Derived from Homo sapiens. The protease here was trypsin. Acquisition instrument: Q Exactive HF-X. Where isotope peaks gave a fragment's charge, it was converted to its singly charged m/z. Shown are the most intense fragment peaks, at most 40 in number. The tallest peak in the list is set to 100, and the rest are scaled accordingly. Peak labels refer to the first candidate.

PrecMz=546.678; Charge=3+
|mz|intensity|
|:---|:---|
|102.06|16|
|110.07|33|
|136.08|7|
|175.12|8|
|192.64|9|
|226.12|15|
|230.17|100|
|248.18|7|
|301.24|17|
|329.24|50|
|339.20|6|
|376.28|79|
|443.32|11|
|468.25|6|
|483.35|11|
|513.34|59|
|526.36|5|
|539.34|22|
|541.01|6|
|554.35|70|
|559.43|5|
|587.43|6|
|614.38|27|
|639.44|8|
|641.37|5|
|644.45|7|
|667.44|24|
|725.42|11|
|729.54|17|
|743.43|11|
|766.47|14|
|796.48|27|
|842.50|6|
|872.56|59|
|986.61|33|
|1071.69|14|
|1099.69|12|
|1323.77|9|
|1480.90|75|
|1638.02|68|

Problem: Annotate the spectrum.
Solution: 376.28 (y_1 +K(tmt)), 539.34 (y_2 +Y), 766.47 (y_4 +NL), 587.43 (b_1 +(tmt)-K(tmt)), 644.45 (b_2 +G), 872.56 (b_4 +LD), 986.61 (b_5 +N), 1099.69 (b_6 +L), 559.43 (a_1), 729.54 (a_3), 1071.69 (a_6), 541.01 (precursor-NH3 3+), 1638.02 (precursor), 136.08 (immonium Y), 230.17 (intact tag)

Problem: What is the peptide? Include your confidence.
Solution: (tmt)-K(tmt)GLDNLYK(tmt)
Confidence: 99%

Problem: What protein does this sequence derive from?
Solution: Exocyst complex component 1 (EXOC1, Q9NV70), residues 823 to 830.

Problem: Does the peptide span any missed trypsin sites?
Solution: 1 found, after K1.